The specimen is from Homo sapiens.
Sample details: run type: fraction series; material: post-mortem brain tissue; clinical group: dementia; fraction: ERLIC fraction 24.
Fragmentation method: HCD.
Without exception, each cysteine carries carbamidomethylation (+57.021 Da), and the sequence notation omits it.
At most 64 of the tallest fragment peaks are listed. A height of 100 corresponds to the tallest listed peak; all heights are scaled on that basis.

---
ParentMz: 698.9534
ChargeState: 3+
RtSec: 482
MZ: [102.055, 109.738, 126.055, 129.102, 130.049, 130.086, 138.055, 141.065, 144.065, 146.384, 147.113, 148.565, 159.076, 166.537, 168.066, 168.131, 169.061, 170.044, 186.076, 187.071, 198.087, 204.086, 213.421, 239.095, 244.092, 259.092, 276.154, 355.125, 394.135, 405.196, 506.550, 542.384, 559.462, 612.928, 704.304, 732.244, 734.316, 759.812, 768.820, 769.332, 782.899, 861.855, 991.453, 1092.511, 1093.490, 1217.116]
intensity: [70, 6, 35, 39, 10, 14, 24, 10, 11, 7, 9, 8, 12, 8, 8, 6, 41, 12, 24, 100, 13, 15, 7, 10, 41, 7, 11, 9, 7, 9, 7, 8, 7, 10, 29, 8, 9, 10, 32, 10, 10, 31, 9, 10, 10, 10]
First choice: EGGEGEEGEETKEAEEEEK
Match confidence: confident
PTMs: none
Theoretical neutral mass: 2093.8397 Da
Mass error: -0.6 ppm
Bonds covered: 11 of 18
Organism: Homo sapiens
Observed mass: 2093.838 Da
Stretches of unproven order: E1-G2, G5-E6, G8-E10, K12-E13, A14-E16
Fragment assignments:
a1	102.055
y1-H2O	129.102
y1-NH3	130.086
y1	147.113
a2	159.076
b2-H2O	169.061
b2	187.071
b3	244.092
EE internal	259.092
y2	276.154
b4-H2O	355.125
y3	405.196
y12++	704.304
y6	734.316
y13-H2O++	759.812
y13++	768.820
y15++	861.855
y8	991.453
y9	1092.511